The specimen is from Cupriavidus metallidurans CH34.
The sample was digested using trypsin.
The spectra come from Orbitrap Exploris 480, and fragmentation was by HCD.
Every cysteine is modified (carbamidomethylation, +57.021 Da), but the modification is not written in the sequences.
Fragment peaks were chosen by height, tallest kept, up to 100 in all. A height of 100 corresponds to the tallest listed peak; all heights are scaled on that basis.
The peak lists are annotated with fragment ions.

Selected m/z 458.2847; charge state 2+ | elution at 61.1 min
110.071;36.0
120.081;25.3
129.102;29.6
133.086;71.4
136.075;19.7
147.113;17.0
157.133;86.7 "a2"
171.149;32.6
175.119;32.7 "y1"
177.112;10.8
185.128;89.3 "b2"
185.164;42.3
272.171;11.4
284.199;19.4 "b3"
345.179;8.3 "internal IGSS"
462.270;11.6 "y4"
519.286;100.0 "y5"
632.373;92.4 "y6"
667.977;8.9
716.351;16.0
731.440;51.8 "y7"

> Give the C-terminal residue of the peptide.
The residue is arginine (R).

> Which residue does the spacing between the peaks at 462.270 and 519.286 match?
Subtraction gives 57.016, which matches the residue mass of glycine (G) (57.021).

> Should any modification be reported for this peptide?
No modifications to list.

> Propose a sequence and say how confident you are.
ALVIGSSLR
Reliability: firm, 99%

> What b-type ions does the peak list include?
b2 and b3.

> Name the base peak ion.
You are looking at y5 at m/z 519.286, which corresponds to the last 5 residues (GSSLR), charge 1+.

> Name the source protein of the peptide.
NADH-quinone oxidoreductase (nuoG, Q1LPV7), residues 373 to 381.

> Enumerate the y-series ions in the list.
y1, y4, y5, y6 and y7.